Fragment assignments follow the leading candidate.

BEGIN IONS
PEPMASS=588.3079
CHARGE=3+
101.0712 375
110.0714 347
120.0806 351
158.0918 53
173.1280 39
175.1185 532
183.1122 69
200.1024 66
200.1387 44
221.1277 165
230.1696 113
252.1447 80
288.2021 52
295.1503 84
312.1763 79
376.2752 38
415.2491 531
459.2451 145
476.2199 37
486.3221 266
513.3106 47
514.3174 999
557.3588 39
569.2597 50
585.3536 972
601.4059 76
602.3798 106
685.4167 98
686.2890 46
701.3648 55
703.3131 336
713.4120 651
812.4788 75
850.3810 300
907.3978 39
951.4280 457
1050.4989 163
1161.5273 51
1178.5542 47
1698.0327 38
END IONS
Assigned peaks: 101.0712 imm(Q), 110.0714 imm(H), 120.0806 imm(F), 158.0918 y1-NH3, 175.1185 y1, 200.1024 internal AQ, 230.1696 whole tag, 295.1503 y2-NH3, 312.1763 y2, 415.2491 b2, 459.2451 y3, 476.2199 y7^2, 486.3221 a3, 514.3174 b3, 557.3588 a4, 585.3536 b4, 685.4167 a5, 686.2890 y5-NH3, 703.3131 y5, 713.4120 b5, 812.4788 b6, 850.3810 y6, 951.4280 y7, 1050.4989 y8, 1161.5273 y9-NH3, 1178.5542 y9
Sequence: [TMT6plex]-ANVAQVTFDEFHR - 99%
Modified residues: a TMT 6/10/11-plex tag on the N-terminus
Molecular formula: C76[13C]4H120N21[15N]O23
Theoretical neutral mass: 1761.9001 Da
Mass error: +1.0 ppm
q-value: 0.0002
Protein: Major vault protein (NEMVEDRAFT_v1g238247, A7RH80)
Protein positions: 659-671
Order taken from the database: A1-N2, D9-E10

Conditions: This sample is of Nematostella vectensis origin. Sample conditions: material: decellularized mesoglea (extracellular matrix). The protease here was trypsin. The peptides were measured on Q Exactive.